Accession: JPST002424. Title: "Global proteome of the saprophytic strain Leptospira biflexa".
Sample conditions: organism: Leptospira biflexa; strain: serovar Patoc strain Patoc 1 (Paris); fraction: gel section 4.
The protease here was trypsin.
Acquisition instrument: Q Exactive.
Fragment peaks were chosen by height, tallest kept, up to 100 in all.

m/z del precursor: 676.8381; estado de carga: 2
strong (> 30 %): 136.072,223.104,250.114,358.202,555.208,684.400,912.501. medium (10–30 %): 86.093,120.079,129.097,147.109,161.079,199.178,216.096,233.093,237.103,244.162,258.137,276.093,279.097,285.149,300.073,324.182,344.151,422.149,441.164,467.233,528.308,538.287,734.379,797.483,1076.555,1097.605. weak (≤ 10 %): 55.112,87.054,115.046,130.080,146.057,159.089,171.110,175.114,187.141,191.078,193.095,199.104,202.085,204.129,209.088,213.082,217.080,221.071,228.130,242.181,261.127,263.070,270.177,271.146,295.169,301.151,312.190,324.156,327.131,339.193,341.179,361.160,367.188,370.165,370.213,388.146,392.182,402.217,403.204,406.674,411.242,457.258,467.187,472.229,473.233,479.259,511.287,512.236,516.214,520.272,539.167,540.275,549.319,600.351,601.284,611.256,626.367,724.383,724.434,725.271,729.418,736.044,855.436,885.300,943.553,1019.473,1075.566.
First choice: NYYDIGVAVGGPK
Match confidence: 99%
PTMs: none
Chemical formula: C62H93N15O19
Calculated mass: 1351.6772 Da
Precursor mass error: -11.5 ppm
Explained intensity: 36%
Bond coverage: 8 of 12
Stretches of unproven order: N1-Y2, G6-V7, A8-V9
Identified fragments: 86.093 -> Imm-L/I; 87.054 -> a1; 136.072 -> Imm-Y; 147.109 -> y1; 228.130 -> int GVA; 244.162 -> y2; 250.114 -> a2; 270.177 -> int IGV; 341.179 -> y4-17; 358.202 -> y4; 441.164 -> b3; 511.287 -> y6-17; 528.308 -> y6; 538.287 -> y11^2; 539.167 -> b4-17; 684.400 -> y8; 797.483 -> y9; 912.501 -> y10; 1075.566 -> y11